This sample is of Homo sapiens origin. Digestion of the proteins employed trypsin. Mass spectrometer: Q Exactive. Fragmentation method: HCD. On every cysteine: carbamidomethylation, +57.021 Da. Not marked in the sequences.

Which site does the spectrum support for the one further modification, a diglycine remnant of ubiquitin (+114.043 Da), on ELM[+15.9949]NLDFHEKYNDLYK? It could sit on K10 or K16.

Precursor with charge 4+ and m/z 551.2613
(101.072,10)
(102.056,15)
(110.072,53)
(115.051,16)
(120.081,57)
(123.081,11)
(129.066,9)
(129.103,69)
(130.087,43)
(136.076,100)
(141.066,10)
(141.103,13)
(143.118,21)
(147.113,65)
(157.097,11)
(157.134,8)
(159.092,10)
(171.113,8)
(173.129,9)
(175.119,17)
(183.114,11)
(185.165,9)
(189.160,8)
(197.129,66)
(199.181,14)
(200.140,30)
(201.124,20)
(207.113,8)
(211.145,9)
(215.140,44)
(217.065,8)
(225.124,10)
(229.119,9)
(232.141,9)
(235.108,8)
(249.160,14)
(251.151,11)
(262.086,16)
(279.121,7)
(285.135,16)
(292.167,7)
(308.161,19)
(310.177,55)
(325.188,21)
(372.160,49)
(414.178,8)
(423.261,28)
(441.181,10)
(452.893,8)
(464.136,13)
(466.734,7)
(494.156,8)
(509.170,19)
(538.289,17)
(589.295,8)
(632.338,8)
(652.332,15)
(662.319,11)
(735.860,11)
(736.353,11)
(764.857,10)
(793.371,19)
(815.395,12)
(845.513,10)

What is seen for y1 at 147.113, y2 at 310.177 and y3 at 423.261 fits K10 and does not fit K16. The site is K10: ELM[+15.9949]NLDFHEK[+114.0429]YNDLYK.

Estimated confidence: 99%
Assignments: 102.056 [a1]; 110.072 [imm. H]; 120.081 [imm. F]; 129.103 [y1-H2O]; 130.087 [y1-NH3]; 136.076 [imm. Y]; 147.113 [y1]; 201.124 [int. LD-CO]; 215.140 [a2]; 225.124 [b2-H2O]; 229.119 [int. LD]; 262.086 [int. M[+15.9949]N]; 285.135 [int. FH]; 292.167 [y2-H2O]; 310.177 [y2]; 372.160 [b3-H2O]; 414.178 [int. FHE]; 423.261 [y3]; 538.289 [y4]; 652.332 [y5]; 662.319 [y9 2+]; 735.860 [y10 2+]; 793.371 [y11 2+]; 815.395 [y6]